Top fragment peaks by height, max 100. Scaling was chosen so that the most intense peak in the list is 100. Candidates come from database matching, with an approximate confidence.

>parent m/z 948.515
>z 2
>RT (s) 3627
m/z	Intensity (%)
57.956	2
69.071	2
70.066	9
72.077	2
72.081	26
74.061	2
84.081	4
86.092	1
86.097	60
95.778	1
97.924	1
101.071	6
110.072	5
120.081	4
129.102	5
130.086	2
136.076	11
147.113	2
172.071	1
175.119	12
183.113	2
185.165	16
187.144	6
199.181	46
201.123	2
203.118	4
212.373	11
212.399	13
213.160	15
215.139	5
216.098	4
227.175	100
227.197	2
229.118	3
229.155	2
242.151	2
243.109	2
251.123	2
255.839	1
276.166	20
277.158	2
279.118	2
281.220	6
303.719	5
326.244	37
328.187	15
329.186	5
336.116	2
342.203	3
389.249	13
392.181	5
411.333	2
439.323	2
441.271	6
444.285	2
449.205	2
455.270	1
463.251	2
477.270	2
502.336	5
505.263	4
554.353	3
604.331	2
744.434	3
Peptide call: ILVLDYGSQYNQLITR (confidence 99%)
Modifications: none | Molecular formula: C86H138N22O26 | Matched intensity: 79% | Bond coverage: 9 of 15 | Protein: GMP synthase [glutamine-hydrolyzing] (guaA, A0ABN9YSB5) | Location: 8-23 | Stretches of unproven order: Y6-Y10, N11-Q12
Ion assignments: 72.081 = immonium V, 74.061 = immonium T, 86.097 = immonium L/I, 101.071 = immonium Q, 136.076 = immonium Y, 175.119 = y1, 185.165 = internal LV-CO, 187.144 = internal IT-CO, 199.181 = a2, 201.123 = internal LD-CO, 213.160 = internal LV, 215.139 = internal IT, 216.098 = internal SQ, 227.175 = b2, 229.118 = internal LD, 242.151 = internal QL, 243.109 = internal NQ, 276.166 = y2, 326.244 = b3, 328.187 = internal VLD, 336.116 = internal DYG, 389.249 = y3, 392.181 = internal LDY, 411.333 = a4, 439.323 = b4, 441.271 = internal LVLD, 449.205 = internal LDYG, 502.336 = y4, 554.353 = b5, 744.434 = y6

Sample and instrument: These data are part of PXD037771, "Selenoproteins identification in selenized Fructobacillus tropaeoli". Taxon: Fructobacillus tropaeoli. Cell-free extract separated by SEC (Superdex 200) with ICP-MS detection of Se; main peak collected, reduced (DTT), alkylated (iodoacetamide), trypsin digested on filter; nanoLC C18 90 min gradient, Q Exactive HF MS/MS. Sample details: strain: CRL 2034; material: cell-free extract; medium: MRSf; time: 24 h growth; extract: size-exclusion chromatography selenium peak fraction, trypsin digest. The digest was prepared with trypsin. Run on Q Exactive HF, fragmented with HCD.